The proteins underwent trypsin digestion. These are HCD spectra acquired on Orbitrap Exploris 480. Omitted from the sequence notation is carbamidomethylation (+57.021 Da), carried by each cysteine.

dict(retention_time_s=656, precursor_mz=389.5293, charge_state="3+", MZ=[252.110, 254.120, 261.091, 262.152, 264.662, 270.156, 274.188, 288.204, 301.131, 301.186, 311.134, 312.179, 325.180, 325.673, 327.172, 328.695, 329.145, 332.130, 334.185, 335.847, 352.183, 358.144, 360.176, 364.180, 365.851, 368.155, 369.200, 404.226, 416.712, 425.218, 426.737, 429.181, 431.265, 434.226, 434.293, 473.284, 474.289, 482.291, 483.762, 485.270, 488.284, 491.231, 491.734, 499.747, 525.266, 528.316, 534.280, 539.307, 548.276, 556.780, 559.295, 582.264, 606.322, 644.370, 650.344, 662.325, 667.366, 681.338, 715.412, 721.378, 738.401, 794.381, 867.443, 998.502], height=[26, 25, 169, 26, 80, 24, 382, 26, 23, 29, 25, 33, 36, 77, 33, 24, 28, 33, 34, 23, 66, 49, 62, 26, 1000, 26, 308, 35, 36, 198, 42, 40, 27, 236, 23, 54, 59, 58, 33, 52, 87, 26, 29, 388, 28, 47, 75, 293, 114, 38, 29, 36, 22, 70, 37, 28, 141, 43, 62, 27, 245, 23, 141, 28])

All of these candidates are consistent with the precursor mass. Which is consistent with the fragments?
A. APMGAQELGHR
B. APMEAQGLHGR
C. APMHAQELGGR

B.

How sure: 0.99
Marked peaks:
261.09: ME internal
270.16: y5++
311.13: EAQ-H2O internal
325.67: y6-NH3++
329.15: EAQ internal
332.13: MEA internal
334.19: y6++
358.14: PME internal
365.85: y10+++
369.20: y3
425.22: y8-H2O++
429.18: b4
434.23: y8++
482.29: y4
491.23: y9-NH3++
491.73: y9-NH3++ iso1
499.75: y9++
539.31: y5
548.28: y10++
650.34: y6-NH3
667.37: y6
721.38: y7-NH3
738.40: y7
867.44: y8
Likely interfering peptide: TTNHAGVVDVR, charge 3, m/z 390.21; its peaks: y2 274.19, y4 488.28, b6 582.26, y6 644.37, y7 715.41